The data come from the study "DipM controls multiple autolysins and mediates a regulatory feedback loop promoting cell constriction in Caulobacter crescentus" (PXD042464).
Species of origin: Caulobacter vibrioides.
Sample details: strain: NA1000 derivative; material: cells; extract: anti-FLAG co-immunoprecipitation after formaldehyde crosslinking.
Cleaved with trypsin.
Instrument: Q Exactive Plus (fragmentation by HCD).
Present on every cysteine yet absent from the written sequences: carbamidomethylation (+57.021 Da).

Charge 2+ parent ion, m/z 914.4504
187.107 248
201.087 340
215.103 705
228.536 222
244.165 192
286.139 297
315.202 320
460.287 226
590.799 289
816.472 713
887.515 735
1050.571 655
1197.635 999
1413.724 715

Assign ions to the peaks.
a2: 187.107
internal AE: 201.087
b2: 215.103
b3: 286.139
y4: 460.287
y7: 816.472
y8: 887.515
y9: 1050.571
y10: 1197.635
y12: 1413.724

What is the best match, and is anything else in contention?
DVAESEFYAGWIALTR (99%)

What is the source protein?
Soluble lytic murein transglycosylase SdpA (sdpA, A0A0H3C7P1), residues 337 to 352.

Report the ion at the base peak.
That peak, m/z 1197.635, is y10: the last 10 residues (FYAGWIALTR), charge 1+.

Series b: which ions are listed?
b2 and b3.

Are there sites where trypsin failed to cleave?
Missed sites: 0.